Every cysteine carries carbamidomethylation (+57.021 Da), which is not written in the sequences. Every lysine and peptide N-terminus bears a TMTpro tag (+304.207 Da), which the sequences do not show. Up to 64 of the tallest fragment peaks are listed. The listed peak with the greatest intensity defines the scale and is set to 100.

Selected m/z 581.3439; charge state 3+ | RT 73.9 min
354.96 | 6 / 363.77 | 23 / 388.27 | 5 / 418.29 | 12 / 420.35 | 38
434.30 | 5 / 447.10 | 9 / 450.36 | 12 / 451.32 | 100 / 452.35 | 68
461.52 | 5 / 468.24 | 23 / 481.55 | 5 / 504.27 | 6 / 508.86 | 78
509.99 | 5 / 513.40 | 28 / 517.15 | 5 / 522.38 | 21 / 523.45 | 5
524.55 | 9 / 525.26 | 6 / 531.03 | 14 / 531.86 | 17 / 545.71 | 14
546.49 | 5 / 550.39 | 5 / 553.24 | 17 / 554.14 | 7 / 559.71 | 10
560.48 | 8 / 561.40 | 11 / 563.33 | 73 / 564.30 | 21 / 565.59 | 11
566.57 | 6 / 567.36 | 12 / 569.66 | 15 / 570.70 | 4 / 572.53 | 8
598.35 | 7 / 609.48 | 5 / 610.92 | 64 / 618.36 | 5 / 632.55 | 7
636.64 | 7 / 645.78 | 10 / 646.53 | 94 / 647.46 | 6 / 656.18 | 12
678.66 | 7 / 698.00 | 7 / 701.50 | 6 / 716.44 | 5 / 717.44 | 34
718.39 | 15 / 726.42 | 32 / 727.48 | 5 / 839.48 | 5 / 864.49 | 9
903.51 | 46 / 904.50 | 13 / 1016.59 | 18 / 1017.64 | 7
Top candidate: AEVLWLM[Oxidation]GAK (firm, 99%)
Modified residues: oxidation on M7
Monoisotopic mass: 1741.0094 Da
Mass error: +0.3 ppm
Share of listed intensity explained: 55%
Cleavages seen: 5 of 9
Protein match: Pre-mRNA-processing factor 6 (PRPF6, O94906)
Protein's organism: Homo sapiens
Observed mass: 1741.010 Da
Residues the ladder does not order: A1-L4, M7-G8
Fragment matches: 451.32 is y1, 646.53 is b9^2, 508.86 is b6^2, 610.92 is b8^2, 903.51 is b5, 420.35 is y5^2, 717.44 is b4, 726.42 is y4, 513.40 is y6^2, 363.77 is y4^2, 522.38 is y2, 1016.59 is b6, 718.39 is b4 13C, 904.50 is b5 13C, 561.40 is y3-H2O, 1017.64 is b6 13C, 434.30 is y1-NH3, 523.45 is y2 13C, 727.48 is y4 13C, 839.48 is y5

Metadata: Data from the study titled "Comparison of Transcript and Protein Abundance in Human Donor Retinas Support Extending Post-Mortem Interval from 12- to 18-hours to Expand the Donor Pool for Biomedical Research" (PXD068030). The sample was prepared from Homo sapiens. Conditions of this sample: material: retina (macular punch inferior to fovea); mixed in multiplex: post-mortem interval 12 h and 18 h, 7 donors; fraction: high pH fraction 32% acetonitrile. The digestion used trypsin. Fragmentation by CID; spectra measured on Orbitrap Eclipse. Fragment m/z values are accurate only to about 0.5.